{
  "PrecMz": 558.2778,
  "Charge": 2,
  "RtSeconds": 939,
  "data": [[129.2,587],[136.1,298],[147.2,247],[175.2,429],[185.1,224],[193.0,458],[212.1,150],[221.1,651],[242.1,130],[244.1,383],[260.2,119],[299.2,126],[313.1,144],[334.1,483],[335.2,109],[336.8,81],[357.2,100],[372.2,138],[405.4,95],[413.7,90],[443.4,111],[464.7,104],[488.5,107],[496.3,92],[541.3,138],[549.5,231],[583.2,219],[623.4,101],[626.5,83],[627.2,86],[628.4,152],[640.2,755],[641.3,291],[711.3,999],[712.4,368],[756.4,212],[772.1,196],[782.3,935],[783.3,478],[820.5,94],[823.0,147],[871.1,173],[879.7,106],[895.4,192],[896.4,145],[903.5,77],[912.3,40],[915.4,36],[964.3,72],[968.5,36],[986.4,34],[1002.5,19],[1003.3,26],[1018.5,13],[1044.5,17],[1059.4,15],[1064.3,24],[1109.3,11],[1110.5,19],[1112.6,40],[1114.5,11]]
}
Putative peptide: GYLAAGSSYAR, very strong
Formula: C49H74N14O16 | Monoisotopic mass: 1114.5407 Da | Precursor neutral mass: 1114.541 Da | Stretches of unproven order: G1-Y2, S8-A10
Identified fragments: y7 (711.3); y8 (782.3); y6 (640.2); b2 (221.1); b3 (334.1); y8 iso1 (783.3); a2 (193.0); y1 (175.2); y7 iso1 (712.4); immonium Y (136.1); y6 iso1 (641.3); precursor-H2O++ (549.5); y5 (583.2); y9 (895.4); y4 (496.3)

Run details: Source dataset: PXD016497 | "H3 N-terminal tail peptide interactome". The sample was taken from Xenopus laevis. Recorded for this sample: material: egg extract; extract: biotinylated H3.3 N-terminal tail peptide pull-down, streptavidin beads. Proteolytic enzyme: trypsin. The measurements used Orbitrap Fusion as the mass spectrometer and HCD for fragmentation. Expect fragment mass errors of up to 0.5 m/z.